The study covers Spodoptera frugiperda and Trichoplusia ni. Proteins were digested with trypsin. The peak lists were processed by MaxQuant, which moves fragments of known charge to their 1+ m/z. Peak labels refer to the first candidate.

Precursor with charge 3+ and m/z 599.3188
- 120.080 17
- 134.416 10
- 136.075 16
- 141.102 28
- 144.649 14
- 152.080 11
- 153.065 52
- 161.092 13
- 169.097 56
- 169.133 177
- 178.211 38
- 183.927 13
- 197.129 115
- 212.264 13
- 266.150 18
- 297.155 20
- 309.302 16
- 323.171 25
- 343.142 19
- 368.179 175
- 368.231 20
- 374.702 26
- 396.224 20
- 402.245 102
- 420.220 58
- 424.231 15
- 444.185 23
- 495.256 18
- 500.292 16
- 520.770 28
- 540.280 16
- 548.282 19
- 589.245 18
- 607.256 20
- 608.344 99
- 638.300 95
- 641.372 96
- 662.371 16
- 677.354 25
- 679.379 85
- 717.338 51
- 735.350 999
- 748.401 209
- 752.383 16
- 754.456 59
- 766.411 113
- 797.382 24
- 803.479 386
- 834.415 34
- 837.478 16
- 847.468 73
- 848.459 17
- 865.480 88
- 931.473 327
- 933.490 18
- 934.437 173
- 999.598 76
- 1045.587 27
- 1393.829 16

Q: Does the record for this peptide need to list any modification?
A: Yes, it has carbamidomethylation on C15.

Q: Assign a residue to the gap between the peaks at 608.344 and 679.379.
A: Here the gap is 71.035, a match for alanine (A) with its residue mass of 71.037.

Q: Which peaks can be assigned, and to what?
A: [(638.30, "y5"), (735.35, "y6"), (368.18, "y6 2+"), (834.42, "y7"), (931.47, "y8"), (169.10, "b2"), (266.15, "b3"), (495.26, "b6"), (608.34, "b7"), (679.38, "b8"), (766.41, "b9"), (865.48, "b10"), (717.34, "y6-H2O"), (748.40, "b9-H2O"), (847.47, "b10-H2O"), (141.10, "a2"), (169.13, "int(VP-CO)"), (197.13, "int(VP)"), (323.17, "int(PPAG)"), (589.25, "int(PPC[Carbamidomethyl]SF)"), (120.08, "imm F")]

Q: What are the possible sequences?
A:
#1 APPAGTLASVPVPPC[Carbamidomethyl]SFK, 99%